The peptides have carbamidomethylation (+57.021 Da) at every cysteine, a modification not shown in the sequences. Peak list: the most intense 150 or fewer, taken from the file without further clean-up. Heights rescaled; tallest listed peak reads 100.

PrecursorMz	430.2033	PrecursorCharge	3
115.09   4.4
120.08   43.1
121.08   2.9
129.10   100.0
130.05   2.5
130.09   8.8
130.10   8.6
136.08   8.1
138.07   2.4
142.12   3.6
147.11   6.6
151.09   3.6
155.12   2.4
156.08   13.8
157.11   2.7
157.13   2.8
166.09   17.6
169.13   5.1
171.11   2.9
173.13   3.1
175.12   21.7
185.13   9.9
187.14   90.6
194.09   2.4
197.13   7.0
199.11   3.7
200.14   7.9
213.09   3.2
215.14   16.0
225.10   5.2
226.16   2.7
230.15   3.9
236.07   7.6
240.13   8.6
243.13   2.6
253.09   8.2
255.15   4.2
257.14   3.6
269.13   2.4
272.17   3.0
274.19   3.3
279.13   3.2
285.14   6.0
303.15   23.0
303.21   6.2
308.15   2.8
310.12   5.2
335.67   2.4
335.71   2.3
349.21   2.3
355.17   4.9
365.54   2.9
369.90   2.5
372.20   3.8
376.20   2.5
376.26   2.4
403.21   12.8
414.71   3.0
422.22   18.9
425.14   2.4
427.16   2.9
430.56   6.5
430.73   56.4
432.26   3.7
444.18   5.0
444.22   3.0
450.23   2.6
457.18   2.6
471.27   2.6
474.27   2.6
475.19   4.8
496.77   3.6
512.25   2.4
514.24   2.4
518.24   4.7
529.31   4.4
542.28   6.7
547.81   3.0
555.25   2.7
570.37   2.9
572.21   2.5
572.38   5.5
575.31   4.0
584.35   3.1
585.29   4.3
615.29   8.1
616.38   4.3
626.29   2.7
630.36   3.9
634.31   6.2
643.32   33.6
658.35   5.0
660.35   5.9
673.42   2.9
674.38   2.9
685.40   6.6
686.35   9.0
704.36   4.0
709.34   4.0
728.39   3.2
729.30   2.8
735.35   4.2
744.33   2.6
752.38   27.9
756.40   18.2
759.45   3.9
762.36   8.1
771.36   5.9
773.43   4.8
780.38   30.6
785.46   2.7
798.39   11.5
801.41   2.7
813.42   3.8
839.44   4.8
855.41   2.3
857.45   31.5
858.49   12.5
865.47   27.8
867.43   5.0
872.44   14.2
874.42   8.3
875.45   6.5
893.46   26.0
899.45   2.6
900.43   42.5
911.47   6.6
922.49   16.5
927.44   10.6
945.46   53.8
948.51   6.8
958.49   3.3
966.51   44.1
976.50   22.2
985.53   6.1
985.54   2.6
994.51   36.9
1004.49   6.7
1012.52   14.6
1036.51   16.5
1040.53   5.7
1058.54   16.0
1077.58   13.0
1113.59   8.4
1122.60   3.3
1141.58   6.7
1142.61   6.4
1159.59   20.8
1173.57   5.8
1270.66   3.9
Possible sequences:
1) DHGARHPDMPR: highly likely, 90%
Mass error: -0.8 ppm | Explained intensity: 7% | Cleavages seen: 8 of 10
Marked peaks:
| m/z | ion |
|---|---|
| 157.11 | y1-H2O |
| 175.12 | y1 |
| 225.10 | a2 |
| 253.09 | b2 |
| 255.15 | y2-NH3 |
| 272.17 | y2 |
| 308.15 | y5 2+ |
| 310.12 | b3 |
| 403.21 | y3 |
| 518.24 | y4 |
| 615.29 | y5 |
| 1036.51 | y9 |
| 1173.57 | y10 |

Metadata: The sample comes from Caenorhabditis elegans. Conditions of this sample: strain: syp-4::ha(ie29); gfp::cosa-1(meIs8); genotype: HA-tagged SYP-4, GFP-tagged COSA-1; material: meiotic nuclei from germline; time: young adult (48 hours after L1); medium: peptone-enriched nematode growth medium with E. coli OP50; treatment: bait: anti-HA antibody (SYP-4::HA); extract: anti-HA immunoprecipitation, in-gel digestion. Enzyme used for proteolysis: chymotrypsin.